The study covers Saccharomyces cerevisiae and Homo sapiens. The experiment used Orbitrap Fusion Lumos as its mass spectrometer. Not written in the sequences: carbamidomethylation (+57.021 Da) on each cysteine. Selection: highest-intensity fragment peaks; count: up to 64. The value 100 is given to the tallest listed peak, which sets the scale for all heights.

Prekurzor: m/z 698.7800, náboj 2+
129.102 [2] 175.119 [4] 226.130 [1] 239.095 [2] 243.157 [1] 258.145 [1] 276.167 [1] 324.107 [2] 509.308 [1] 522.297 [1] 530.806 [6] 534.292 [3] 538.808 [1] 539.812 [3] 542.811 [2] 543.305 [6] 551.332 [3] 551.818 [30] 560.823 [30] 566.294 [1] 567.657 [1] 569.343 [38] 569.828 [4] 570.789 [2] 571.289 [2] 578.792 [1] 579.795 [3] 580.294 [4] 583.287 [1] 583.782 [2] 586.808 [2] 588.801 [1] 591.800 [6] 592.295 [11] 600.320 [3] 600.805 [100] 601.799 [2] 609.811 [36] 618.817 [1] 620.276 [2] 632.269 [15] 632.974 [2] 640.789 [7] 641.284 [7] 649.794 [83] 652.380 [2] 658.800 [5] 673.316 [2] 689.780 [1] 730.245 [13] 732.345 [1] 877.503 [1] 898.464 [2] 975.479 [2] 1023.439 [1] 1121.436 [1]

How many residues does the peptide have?
10 residues.

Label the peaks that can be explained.
mz,ion
175.119,y1 +R
276.167,y2 +T
569.343,y5 +PPV
324.107,b2 +S(+79.97)R
551.332,y5-H2O
652.380,y6-H3PO4
732.345,y6-H2O
975.479,y8-H3PO4
566.294,y9-H3PO4++
226.130,b2-H3PO4
730.245,b5-H3PO4
649.794,parent-H3PO4++
689.780,parent-H2O++

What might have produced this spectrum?
S(+79.97)RS(+79.97)RT(+79.97)PPVTR
Estimated confidence: very strong

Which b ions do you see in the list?
b2.